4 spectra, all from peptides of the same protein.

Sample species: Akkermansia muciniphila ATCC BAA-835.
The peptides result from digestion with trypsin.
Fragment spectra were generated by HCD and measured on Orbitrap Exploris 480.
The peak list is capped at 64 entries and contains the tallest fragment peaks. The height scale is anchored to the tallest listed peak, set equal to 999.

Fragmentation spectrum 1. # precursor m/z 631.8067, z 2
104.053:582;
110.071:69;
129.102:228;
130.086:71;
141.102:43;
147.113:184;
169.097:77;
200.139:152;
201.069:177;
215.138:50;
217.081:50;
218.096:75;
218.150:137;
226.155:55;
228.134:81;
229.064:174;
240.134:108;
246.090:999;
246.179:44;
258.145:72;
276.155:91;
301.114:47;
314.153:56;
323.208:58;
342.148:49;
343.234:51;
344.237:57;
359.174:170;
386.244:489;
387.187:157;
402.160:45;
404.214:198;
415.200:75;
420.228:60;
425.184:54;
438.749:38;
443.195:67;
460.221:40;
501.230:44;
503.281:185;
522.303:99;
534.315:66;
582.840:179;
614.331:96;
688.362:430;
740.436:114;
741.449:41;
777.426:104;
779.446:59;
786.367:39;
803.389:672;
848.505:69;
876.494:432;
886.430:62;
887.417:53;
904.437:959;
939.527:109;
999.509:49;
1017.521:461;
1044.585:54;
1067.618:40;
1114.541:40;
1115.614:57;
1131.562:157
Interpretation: MNLTDGQVQEK
Est. probability: 0.99
Labelled peaks:
246.090 → b(2)
904.437 → y(8)
803.389 → y(7)
104.053 → M immonium
1017.521 → y(9)
688.362 → y(6)
129.102 → y(1)-H2O
404.214 → y(3)
503.281 → y(4)
147.113 → y(1)
229.064 → b(2)-NH3
359.174 → b(3)
1131.562 → y(10)
387.187 → y(3)-NH3
200.139 → internal NL-CO
276.155 → y(2)
228.134 → internal NL
218.096 → a(2)
258.145 → y(2)-H2O
130.086 → y(1)-NH3
443.195 → b(4)-NH3
886.430 → y(8)-H2O
887.417 → y(8)-NH3
217.081 → internal TD
215.138 → internal LT
999.509 → y(9)-H2O
342.148 → b(3)-NH3
301.114 → internal DGQ
402.160 → internal TDGQ
1114.541 → y(10)-NH3
460.221 → b(4)
786.367 → y(7)-NH3

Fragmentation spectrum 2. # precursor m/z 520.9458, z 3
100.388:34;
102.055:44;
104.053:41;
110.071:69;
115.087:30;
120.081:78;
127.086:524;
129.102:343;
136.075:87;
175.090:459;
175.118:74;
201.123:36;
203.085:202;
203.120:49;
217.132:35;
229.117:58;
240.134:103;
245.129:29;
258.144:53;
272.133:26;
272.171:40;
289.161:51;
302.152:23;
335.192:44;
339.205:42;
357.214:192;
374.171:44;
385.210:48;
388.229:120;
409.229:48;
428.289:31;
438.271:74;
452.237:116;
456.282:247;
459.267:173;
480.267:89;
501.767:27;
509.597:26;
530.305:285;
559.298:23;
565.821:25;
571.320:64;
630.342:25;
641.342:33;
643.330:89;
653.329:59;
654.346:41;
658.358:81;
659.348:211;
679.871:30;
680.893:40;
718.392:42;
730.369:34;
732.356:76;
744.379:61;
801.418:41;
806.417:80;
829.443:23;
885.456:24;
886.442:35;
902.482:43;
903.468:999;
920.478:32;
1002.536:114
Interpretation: AMVEKVPFEAAVNR
Est. probability: 0.99
Labelled peaks:
903.468 → y(8)
175.090 → a(2)
530.305 → y(5)
456.282 → internal VEKV
659.348 → y(6)
203.085 → b(2)
357.214 → internal VEK
459.267 → y(4)
388.229 → y(3)
452.237 → y(8)(2+)
1002.536 → y(9)
240.134 → internal EK-H2O
658.358 → b(6)
806.417 → y(7)
120.081 → F immonium
175.118 → y(1)
229.117 → internal VE
258.144 → internal EK
289.161 → y(2)
374.171 → internal PFE
102.055 → E immonium
902.482 → b(8)
339.205 → internal VEK-H2O
104.053 → M immonium
201.123 → internal VE-CO
217.132 → internal PF-CO
886.442 → y(8)-NH3
679.871 → y(12)(2+)
245.129 → internal PF
501.767 → y(9)(2+)
272.133 → y(2)-NH3
565.821 → y(10)(2+)
630.342 → y(11)(2+)
885.456 → b(8)-NH3
302.152 → b(3)
559.298 → b(5)

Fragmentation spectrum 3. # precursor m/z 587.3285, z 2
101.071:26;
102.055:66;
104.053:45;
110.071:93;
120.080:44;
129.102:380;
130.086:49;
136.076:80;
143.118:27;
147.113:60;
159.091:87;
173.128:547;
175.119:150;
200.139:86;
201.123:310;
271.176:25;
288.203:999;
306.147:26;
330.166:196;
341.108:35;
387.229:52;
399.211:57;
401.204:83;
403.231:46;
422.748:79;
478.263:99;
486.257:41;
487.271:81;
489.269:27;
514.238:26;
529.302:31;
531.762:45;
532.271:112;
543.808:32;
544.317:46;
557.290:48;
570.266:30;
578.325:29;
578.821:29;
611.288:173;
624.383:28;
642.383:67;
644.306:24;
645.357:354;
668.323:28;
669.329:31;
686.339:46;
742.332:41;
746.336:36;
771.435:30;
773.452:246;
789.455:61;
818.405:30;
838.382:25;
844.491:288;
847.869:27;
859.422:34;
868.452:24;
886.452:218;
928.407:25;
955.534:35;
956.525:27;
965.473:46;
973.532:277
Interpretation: SLEAKLEDIR
Est. probability: 0.99
Labelled peaks:
288.203 → y(2)
173.128 → a(2)
645.357 → y(5)
201.123 → b(2)
844.491 → y(7)
973.532 → y(8)
773.452 → y(6)
886.452 → b(8)
330.166 → b(3)
175.119 → y(1)
532.271 → y(4)
478.263 → y(8)-H2O(2+)
200.139 → internal AK
401.204 → b(4)
487.271 → y(8)(2+)
422.748 → y(7)(2+)
642.383 → b(6)
102.055 → E immonium
387.229 → y(6)(2+)
403.231 → y(3)
486.257 → internal KLED
543.808 → y(9)(2+)
529.302 → b(5)
578.821 → precursor-NH3(2+)
578.325 → precursor-H2O(2+)
271.176 → y(2)-NH3
868.452 → b(8)-H2O

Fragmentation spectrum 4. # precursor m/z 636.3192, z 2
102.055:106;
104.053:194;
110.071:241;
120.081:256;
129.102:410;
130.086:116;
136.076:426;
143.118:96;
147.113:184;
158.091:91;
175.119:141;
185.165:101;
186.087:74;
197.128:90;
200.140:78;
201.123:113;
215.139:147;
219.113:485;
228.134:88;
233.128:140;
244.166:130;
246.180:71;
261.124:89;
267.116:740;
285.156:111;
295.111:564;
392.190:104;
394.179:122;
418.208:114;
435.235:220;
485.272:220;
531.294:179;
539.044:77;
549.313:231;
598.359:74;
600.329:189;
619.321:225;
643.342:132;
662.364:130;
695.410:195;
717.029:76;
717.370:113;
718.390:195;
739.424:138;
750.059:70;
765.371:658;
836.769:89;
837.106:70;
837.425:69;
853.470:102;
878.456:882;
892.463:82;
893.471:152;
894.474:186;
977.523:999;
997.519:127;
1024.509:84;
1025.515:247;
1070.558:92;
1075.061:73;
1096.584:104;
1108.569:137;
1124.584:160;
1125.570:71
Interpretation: YMVLCNLPYR
Est. probability: 0.99
Labelled peaks:
977.523 → y(8)
878.456 → y(7)
267.116 → a(2)
765.371 → y(6)
295.111 → b(2)
136.076 → Y immonium
435.235 → y(3)
104.053 → M immonium
531.294 → y(4)-NH3
175.119 → y(1)
233.128 → internal PY-CO
1108.569 → y(9)
662.364 → y(5)
394.179 → b(3)
418.208 → y(3)-NH3
158.091 → y(1)-NH3
261.124 → internal PY
228.134 → internal NL
200.140 → internal NL-CO

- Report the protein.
  LicD family protein (Amuc_1746, B2UMK8).

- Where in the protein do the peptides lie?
  YMVLCNLPYR (9-18), SLEAKLEDIR (37-46), MNLTDGQVQEK (197-207), AMVEKVPFEAAVNR (292-305).

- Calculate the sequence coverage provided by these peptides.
  14% (45 of 319 residues).